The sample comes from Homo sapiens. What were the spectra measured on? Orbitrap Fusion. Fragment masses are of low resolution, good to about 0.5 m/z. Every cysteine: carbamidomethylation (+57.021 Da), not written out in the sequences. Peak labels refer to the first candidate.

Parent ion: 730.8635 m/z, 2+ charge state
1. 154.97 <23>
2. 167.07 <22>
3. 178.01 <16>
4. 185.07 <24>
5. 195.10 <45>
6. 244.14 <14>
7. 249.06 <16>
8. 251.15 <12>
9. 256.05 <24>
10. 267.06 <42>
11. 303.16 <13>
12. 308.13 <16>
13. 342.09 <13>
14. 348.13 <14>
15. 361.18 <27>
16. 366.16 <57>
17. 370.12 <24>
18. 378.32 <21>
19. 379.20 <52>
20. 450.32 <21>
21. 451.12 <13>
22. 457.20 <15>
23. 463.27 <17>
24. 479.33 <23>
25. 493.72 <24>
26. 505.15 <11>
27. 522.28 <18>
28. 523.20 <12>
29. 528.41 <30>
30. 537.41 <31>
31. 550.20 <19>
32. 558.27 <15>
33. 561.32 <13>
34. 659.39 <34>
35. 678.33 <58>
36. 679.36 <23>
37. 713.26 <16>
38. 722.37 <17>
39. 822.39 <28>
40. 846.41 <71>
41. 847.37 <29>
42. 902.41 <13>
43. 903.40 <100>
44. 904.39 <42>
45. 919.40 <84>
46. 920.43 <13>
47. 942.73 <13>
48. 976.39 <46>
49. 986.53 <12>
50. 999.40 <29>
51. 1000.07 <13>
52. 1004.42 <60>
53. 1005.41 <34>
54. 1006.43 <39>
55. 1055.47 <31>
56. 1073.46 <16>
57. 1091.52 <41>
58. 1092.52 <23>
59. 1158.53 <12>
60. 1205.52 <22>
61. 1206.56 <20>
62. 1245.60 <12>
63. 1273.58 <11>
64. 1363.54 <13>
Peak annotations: y1 +R[Label:13C(6)15N(4)] 185.07; y3 +PP 379.20; y4 +A 450.32; y6 +PM 678.33; y8 +PA 846.41; y9 +G 903.40; y10 +T 1004.42; y11 +S 1091.52; y12 +N 1205.52; y14 +GT 1363.54; b2 +PG 154.97; b3 +T 256.05; b4 +N 370.12; b5 +S 457.20; b6 +T 558.27; y1-H2O 167.07; y3-H2O 361.18; y11-H2O 1073.46; a4 342.09; y6 isotope 679.36; y8 isotope 847.37; y9 isotope 904.39; y10 isotope 1005.41; y11 isotope 1092.52; y12 isotope 1206.56
Peptide candidates: {"PGTNSTGPAPMAPPR[Label:13C(6)15N(4)]": "99%"}
Formula: C55[13C]6H99N15[15N]4O20S
Calculated monoisotopic mass: 1459.7117 Da
Precursor mass error: +0.5 ppm
Protein match: Transcription intermediary factor 1-beta (TRIM28, Q13263)
Organism: Homo sapiens
Measured neutral mass: 1459.712 Da
Residues whose order the peaks leave open: P8-A9, P10-M11